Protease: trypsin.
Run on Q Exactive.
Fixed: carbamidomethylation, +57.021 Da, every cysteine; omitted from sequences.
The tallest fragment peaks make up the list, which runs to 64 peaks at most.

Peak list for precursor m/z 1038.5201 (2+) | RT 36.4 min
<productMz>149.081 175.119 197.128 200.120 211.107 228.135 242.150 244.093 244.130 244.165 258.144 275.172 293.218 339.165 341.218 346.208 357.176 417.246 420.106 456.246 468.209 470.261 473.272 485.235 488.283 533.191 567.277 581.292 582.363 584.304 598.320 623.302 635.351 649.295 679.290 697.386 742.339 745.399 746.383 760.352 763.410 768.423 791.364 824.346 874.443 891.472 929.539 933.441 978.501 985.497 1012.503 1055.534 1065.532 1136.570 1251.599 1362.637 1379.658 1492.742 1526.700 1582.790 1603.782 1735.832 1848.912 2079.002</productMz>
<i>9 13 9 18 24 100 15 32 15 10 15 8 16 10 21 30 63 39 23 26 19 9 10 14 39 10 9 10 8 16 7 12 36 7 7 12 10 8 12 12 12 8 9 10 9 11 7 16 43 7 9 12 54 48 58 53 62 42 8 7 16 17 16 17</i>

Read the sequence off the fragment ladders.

The neutral mass of the precursor (m/z 1038.5201, 2+) is 2075.026 Da.

The y-ion series, read from the C-terminus, with a start of 19.018 (water plus a proton):
y2 275.172: +256.154 = possibly K + Q
y3 346.208: +71.036 = A
y4 417.246: +71.038 = A
y5 488.283: +71.037 = A
y6 635.351: +147.068 = F
y7 763.410: +128.059 = Q
y8 891.472: +128.062 = Q
y9 978.501: +87.029 = S
y10 1065.532: +87.031 = S
y11 1136.570: +71.038 = A
y12 1251.599: +115.029 = D
y13 1379.658: +128.059 = Q
y14 1492.742: +113.084 = L/I
y16 1735.832: +243.090 = possibly D + Q, or E + N, or G + W
y17 1848.912: +113.080 = L/I
Whole peptide (MH+) minus the last y ion: 227.12 = possibly A + R, or L/I + N, or Q + V

b series from the N-terminal end, starting value H+ (1.007):
b2 228.135: +227.128 = possibly A + R, or L/I + N, or Q + V
b3 341.218: +113.083 = L/I
b4 456.246: +115.028 = D
b5 584.304: +128.058 = Q
b6 697.386: +113.082 = L/I

The steps fix <227.128>LDQLQDASSQQFAAA<256.154>, where a mass stands for residues that they leave open. Each L may be isoleucine.

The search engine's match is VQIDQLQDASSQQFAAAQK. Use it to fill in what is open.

VQ accounts for the 227.128 gap (calc. 227.127).
QK accounts for the 256.154 gap (calc. 256.154).
The whole peptide comes to 2075.028 Da, against 2075.026 measured.

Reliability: very strong, 99%
Fragment assignments: 275.172 y2 | 346.208 y3 | 417.246 y4 | 488.283 y5 | 635.351 y6 | 763.410 y7 | 891.472 y8 | 978.501 y9 | 1065.532 y10 | 1136.570 y11 | 1251.599 y12 | 1379.658 y13 | 1492.742 y14 | 1735.832 y16 | 1848.912 y17 | 228.135 b2 | 341.218 b3 | 456.246 b4 | 584.304 b5 | 697.386 b6 | 258.144 y2-17 | 746.383 y7-17 | 874.443 y8-17 | 1362.637 y13-17 | 1603.782 y15-17 | 211.107 b2-17 | 567.277 b5-17 | 242.150 int(QI) | 244.093 int(DQ) | 357.176 int(QID) | 470.261 int(IDQL) | 485.235 int(QIDQ)